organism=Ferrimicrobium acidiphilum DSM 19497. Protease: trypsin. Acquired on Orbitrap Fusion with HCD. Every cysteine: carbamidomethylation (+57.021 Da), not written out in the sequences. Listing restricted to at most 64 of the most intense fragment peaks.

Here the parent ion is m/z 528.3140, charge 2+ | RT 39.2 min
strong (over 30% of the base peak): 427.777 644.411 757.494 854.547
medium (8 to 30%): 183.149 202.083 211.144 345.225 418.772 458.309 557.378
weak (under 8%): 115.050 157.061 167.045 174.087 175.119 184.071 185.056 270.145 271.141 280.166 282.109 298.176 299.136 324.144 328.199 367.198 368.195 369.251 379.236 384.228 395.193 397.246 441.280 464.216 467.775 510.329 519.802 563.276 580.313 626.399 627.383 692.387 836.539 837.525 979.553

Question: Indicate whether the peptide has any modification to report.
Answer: The answer is no.

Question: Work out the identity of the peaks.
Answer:
y1 +R: 175.119
y3 +GI: 345.225
y4 +I: 458.309
y5 +V: 557.378
y6 +S: 644.411
y7 +L: 757.494
y8 +P: 854.547
y8^2+: 427.777
b2 +SN: 202.083
b3 +P: 299.136
y3-NH3: 328.199
y4-NH3: 441.280
y6-H2O: 626.399
y6-NH3: 627.383
y8-H2O: 836.539
y8-NH3: 837.525
y8-H2O^2+: 418.772
b2-H2O: 184.071
b2-NH3: 185.056
b3-NH3: 282.109
b4-NH3: 395.193
b6-H2O: 580.313
a2: 174.087
a3: 271.141
precursor-NH3^2+: 519.802
internal PL-CO: 183.149
internal PL: 211.144
internal PLS-H2O: 280.166
internal PLS: 298.176
internal PLSV: 397.246
internal PLSVI: 510.329

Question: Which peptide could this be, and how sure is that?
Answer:
#1 SNPLSVIGIR	99%

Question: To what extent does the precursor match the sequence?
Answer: Referenced to the computed m/z of 528.3140, the error is 0.0 ppm.

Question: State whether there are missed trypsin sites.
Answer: Zero missed sites.